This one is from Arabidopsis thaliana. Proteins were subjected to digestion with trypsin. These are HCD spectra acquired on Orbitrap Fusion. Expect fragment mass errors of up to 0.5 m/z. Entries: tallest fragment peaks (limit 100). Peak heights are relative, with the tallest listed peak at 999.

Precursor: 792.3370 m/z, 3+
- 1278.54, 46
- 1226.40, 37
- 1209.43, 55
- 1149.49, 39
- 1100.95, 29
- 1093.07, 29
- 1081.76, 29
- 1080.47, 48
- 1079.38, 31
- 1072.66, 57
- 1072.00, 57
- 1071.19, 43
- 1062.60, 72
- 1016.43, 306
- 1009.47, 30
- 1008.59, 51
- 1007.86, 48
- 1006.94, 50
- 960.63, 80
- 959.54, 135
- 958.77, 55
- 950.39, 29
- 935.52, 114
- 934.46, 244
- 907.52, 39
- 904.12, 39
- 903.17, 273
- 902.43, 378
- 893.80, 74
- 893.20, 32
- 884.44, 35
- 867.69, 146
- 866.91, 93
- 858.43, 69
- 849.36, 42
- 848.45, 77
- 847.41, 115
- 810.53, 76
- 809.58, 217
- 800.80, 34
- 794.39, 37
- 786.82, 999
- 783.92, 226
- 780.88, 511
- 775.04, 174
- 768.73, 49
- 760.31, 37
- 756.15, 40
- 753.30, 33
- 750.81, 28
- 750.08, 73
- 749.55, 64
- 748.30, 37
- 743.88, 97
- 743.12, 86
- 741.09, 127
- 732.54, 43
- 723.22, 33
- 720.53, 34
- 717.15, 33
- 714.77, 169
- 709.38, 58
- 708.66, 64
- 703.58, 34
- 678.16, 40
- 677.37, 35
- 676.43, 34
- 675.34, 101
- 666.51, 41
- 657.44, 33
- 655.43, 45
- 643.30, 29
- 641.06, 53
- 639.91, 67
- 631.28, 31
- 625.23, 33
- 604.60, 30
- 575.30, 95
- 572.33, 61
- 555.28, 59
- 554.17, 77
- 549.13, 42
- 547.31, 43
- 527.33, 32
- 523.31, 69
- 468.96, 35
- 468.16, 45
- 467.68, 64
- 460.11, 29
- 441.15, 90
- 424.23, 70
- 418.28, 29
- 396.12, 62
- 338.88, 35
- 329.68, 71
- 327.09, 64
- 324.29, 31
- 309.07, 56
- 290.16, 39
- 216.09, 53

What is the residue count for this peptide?
21 residues long.

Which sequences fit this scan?
ESQNLADHSDESQSGDQEKDR - secure

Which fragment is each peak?
290.16 y2; 418.28 y3; 441.15 b4-H2O; 547.31 y4; 572.33 b5; 575.30 y10++; 643.30 b6; 675.34 y5; 676.43 y5 isotope; 741.09 y13++; 809.58 y14++; 847.41 y7; 848.45 y7 isotope; 866.91 y15++; 902.43 y16++; 934.46 y8; 935.52 y8 isotope; 1016.43 y18++; 1062.60 y9; 1149.49 y10; 1226.40 b11; 1278.54 y11

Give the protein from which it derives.
BEACH domain-containing protein C2 (BCHC2, F4IG73), residues 2190 to 2210; number of other genes with the same peptide: 3.

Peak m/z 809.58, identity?
The m/z 809.58 peak is y14++, meaning the last 14 residues (HSDESQSGDQEKDR), charge 2+.